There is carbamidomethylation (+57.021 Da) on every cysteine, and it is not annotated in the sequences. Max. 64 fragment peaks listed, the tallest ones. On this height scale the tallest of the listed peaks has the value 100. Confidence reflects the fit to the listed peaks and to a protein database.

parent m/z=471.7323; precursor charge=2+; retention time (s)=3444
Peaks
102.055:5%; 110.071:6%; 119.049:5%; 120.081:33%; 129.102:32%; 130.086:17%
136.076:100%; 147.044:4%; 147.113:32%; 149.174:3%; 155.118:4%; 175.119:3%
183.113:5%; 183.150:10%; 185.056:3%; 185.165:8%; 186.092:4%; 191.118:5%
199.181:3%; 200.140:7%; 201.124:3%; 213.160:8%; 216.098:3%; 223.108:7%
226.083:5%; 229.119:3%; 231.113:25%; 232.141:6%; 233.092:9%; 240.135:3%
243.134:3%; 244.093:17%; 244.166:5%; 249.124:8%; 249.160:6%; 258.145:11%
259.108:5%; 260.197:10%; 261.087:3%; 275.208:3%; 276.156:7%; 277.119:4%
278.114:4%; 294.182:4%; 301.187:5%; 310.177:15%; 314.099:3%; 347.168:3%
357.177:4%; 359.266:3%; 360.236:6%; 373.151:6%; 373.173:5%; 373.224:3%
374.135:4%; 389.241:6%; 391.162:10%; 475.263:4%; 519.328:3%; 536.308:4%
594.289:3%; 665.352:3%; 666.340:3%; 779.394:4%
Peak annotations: y1 at 147.11 | y2 at 276.16 | y3 at 389.24 | y4 at 536.31 | y5 at 665.35 | y6 at 779.39 | b2 at 278.11 | y1-H2O at 129.10 | y1-NH3 at 130.09 | y2-H2O at 258.15 | b2-NH3 at 261.09 | internal NE-CO at 216.10 | internal NE-H2O at 226.08 | internal LE at 243.13 | internal NE at 244.09 | internal EF-CO at 249.12 | internal EF-H2O at 259.11 | internal EF at 277.12 | internal NEF-H2O at 373.15 | internal NEF at 391.16 | immonium E at 102.06 | immonium F at 120.08 | immonium Y at 136.08
Candidate: YNEFLEK (99%)
Modifications: none; Molecular formula: C44H63N9O14; Bond coverage: 6 of 6; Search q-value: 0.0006; Species: Fusobacterium nucleatum; Measured neutral mass: 941.450 Da; Residues whose order the peaks leave open: none

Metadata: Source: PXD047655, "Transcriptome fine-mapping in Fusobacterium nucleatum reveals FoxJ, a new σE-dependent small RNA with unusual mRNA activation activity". Species of origin: Fusobacterium nucleatum subsp. nucleatum ATCC 23726. Conditions of this sample: strain: ATCC 23726; material: cells; genome: NZ_CP028109.1. Peptides were generated by digestion with trypsin. Instrument: Orbitrap Fusion, HCD.